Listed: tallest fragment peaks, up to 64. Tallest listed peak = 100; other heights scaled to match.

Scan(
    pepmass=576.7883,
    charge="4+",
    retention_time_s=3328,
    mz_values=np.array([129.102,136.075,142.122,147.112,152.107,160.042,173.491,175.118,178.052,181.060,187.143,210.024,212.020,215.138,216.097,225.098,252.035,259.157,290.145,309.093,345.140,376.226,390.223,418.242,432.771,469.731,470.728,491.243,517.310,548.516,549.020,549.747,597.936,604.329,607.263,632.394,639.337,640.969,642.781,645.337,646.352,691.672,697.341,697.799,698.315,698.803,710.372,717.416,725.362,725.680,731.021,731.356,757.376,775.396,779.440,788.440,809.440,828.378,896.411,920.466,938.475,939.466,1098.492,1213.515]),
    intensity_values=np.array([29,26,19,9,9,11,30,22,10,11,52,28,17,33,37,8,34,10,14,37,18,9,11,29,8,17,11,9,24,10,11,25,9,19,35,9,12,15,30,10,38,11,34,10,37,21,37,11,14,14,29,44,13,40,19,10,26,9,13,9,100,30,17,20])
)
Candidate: LTGIKHELQAN[Deamidated]C[Carbamidomethyl]YEEVKDR
Assignment confidence: 0.99
Mods: deamidation on N11 and carbamidomethylation on C12; Theoretical neutral mass: 2303.1216 Da; Mass error: +1.1 ppm; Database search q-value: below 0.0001; From protein: Cofilin-1 (Cfl1, P18760); Protein positions: 128-146; Organism: Mus musculus; Observed mass: 2303.124 Da
Interpreted peaks: 136.08: immonium Y; 175.12: y1; 187.14: a2; 215.14: b2; 259.16: y4²⁺; 290.15: y2; 390.22: b7²⁺; 418.24: y3; 469.73: y7²⁺; 517.31: y4; 548.52: y18⁴⁺; 549.75: y8²⁺; 597.94: y14³⁺; 607.26: y9²⁺; 632.39: b6-H2O; 642.78: y10²⁺; 646.35: y5; 697.34: y17³⁺; 697.80: y11-H2O²⁺; 731.02: y18³⁺; 731.36: y18³⁺ M+1; 757.38: y6-H2O; 775.40: y6; 779.44: b7; 896.41: y14²⁺; 1098.49: y8; 1213.52: y9

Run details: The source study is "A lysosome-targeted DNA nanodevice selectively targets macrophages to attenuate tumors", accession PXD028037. Taxon: Mus musculus. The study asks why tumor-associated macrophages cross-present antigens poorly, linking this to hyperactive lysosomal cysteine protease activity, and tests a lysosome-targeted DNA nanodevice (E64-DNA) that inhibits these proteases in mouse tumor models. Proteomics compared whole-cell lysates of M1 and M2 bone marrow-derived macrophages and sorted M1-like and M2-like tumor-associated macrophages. Enzymatic digestion was performed using trypsin. Fragmentation by HCD; spectra measured on Orbitrap Fusion Lumos.